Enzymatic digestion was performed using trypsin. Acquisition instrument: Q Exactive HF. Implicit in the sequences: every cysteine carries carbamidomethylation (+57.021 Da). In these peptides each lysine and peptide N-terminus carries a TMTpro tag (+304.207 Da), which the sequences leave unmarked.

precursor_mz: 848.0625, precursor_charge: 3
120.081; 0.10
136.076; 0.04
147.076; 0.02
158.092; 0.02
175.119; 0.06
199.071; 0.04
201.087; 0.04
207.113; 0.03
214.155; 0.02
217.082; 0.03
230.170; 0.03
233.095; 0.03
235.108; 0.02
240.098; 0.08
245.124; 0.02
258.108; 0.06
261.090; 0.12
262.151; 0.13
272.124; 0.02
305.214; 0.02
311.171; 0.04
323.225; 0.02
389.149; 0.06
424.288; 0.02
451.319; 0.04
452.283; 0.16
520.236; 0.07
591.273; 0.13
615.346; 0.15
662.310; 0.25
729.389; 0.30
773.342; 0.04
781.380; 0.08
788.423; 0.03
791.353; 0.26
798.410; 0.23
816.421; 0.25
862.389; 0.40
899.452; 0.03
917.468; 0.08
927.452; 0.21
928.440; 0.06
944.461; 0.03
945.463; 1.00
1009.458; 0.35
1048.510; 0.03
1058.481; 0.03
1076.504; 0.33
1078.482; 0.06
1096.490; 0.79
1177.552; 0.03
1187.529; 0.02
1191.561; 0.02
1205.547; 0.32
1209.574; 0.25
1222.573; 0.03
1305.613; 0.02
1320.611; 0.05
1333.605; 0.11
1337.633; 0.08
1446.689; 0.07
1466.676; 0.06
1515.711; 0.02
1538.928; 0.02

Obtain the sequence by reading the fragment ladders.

With m/z 848.0625 and charge 3+, the precursor has a neutral mass of 2541.166 Da.

y series, C-terminal end first, starting from the mass of water plus a proton (19.018):
y1 175.119: +156.101 = R
y2 262.151: +87.032 = S
y4 520.236: +258.085 = a gap consistent with E + E
y5 591.273: +71.037 = A
y6 662.310: +71.037 = A
y7 791.353: +129.043 = E
y8 862.389: +71.036 = A
y9 1009.458: +147.069 = F
y10 1096.490: +87.032 = S
y11 1209.574: +113.084 = L/I
y12 1337.633: +128.059 = Q
y13 1466.676: +129.043 = E
MH+ minus the last y ion: 1075.50 = a stretch that the mass alone does not identify

b ladder, read from the N-terminal end, beginning with a proton (1.007):
b1 452.283: +451.276 = F with the terminal +304.21
b2 615.346: +163.063 = Y
b3 729.389: +114.043 = N
b4 816.421: +87.032 = S
b5 945.463: +129.042 = E
b6 1076.504: +131.041 = M
b7 1205.547: +129.043 = E
b8 1333.605: +128.058 = Q
b9 1446.689: +113.084 = L/I

These steps get as far as FYNSEMEQLSFAEAA{258.085}SR, leaving the gaps open. Leu and Ile weigh the same, so both are written L.

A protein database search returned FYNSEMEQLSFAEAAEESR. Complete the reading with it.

258.085: EE, 258.085 by calculation
Its calculated mass is 2541.165 Da, and the precursor gives 2541.166.

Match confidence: 99%
Explained peaks: 175.119 y1; 262.151 y2; 520.236 y4; 591.273 y5; 662.310 y6; 791.353 y7; 862.389 y8; 1009.458 y9; 1096.490 y10; 1209.574 y11; 1337.633 y12; 1466.676 y13; 452.283 b1; 615.346 b2; 729.389 b3; 816.421 b4; 945.463 b5; 1076.504 b6; 1205.547 b7; 1333.605 b8; 1446.689 b9; 158.092 y1-NH3; 245.124 y2-NH3; 773.342 y7-H2O; 1078.482 y10-H2O; 1191.561 y11-H2O; 1320.611 y12-NH3; 798.410 b4-H2O; 927.452 b5-H2O; 928.440 b5-NH3; 1187.529 b7-H2O; 1515.711 b10-H2O; 424.288 a1; 788.423 a4; 917.468 a5; 1048.510 a6; 1177.552 a7; 1305.613 a8; 199.071 int(SE-H2O); 201.087 int(AE); 207.113 int(SF-CO); 217.082 int(SE); 233.095 int(EM-CO); 235.108 int(SF); 240.098 int(EQ-H2O); 258.108 int(EQ); 261.090 int(EM); 272.124 int(AEA); 389.149 int(MEQ); 120.081 F immonium; 136.076 Y immonium; 305.214 cleaved tag